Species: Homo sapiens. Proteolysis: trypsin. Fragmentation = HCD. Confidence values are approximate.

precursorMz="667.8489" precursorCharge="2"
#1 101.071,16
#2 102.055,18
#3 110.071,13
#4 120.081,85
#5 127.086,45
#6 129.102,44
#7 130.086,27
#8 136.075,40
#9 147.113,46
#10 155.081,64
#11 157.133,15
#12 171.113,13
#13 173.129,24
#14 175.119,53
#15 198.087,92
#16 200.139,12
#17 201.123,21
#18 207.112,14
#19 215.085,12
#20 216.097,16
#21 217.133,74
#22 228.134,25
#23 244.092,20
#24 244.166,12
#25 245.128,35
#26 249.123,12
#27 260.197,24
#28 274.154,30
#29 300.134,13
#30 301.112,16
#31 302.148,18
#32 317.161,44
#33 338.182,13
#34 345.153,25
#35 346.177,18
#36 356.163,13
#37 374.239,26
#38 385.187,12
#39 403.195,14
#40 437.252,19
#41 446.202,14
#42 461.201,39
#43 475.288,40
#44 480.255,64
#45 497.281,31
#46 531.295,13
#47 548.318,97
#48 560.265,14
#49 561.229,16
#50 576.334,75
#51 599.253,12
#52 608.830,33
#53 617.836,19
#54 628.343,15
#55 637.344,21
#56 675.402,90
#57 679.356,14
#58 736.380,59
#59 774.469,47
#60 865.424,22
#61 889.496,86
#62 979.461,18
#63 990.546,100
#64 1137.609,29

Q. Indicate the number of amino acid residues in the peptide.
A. 12 amino acid residues.

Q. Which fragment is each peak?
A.
147.113,y1+
260.197,y2+
374.239,y3+
475.288,y4+
576.334,y5+
675.402,y6+
774.469,y7+
889.496,y8+
990.546,y9+
1137.609,y10+
617.836,y11++
198.087,b2+
345.153,b3+
446.202,b4+
561.229,b5+
129.102,y1-H2O+
130.086,y1-NH3+
608.830,y11-H2O++
317.161,a3+
173.129,internal VT-CO
200.139,internal NL-CO
201.123,internal VT
216.097,internal TN
217.133,internal PF-CO
228.134,internal NL
245.128,internal PF
249.123,internal FT
346.177,internal PFT
461.201,internal PFTD
120.081,imm. F

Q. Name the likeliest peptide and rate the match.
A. (+43.01)-GPFTDVVTTNLK
Confidence: near certain
Other candidates: none close

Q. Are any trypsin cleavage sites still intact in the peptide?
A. No missed cleavages.

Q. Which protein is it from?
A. Vesicle-associated membrane protein-associated protein A (VAPA, Q9P0L0), residues 27 to 38; number of other genes with the same peptide: 1.